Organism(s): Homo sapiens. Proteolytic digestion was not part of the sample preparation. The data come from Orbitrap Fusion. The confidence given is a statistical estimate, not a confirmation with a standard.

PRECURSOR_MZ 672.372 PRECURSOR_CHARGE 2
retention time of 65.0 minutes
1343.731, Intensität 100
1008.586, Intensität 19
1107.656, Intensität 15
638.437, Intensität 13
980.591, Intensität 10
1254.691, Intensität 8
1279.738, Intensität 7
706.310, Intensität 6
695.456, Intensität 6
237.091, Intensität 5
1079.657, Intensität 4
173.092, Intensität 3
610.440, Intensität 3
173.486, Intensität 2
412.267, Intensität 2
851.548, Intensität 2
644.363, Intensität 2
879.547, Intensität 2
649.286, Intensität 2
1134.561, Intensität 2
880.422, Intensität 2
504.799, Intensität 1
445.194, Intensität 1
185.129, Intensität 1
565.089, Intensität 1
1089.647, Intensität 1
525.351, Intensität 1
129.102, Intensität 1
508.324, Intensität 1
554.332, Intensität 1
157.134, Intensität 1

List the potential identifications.
ALARLLGPSEVM(ox)A
Assignment confidence: 99%

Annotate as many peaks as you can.
  1343.731 p
  1008.586 b10
  1107.656 b11
  638.437 b6
  980.591 a10
  1254.691 b12
  706.310 y7
  695.456 b7
  237.091 y2
  1079.657 a11
  173.092 y2-CH4SO
  610.440 a6
  412.267 b4
  851.548 a9
  879.547 b9
  649.286 y6
  504.799 b10²⁺
  185.129 b2
  1089.647 b11-H2O
  525.351 b5
  508.324 b5-NH3
  554.332 b11²⁺
  157.134 a2

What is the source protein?
Tumor protein p53-inducible protein 13 (TP53I13, Q8NBR0), residues 15 to 27.

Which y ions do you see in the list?
y2, y6 and y7.

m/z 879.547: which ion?
The ion b9 gives the peak at m/z 879.547; it corresponds to the first 9 residues (ALARLLGPS), charge 1+.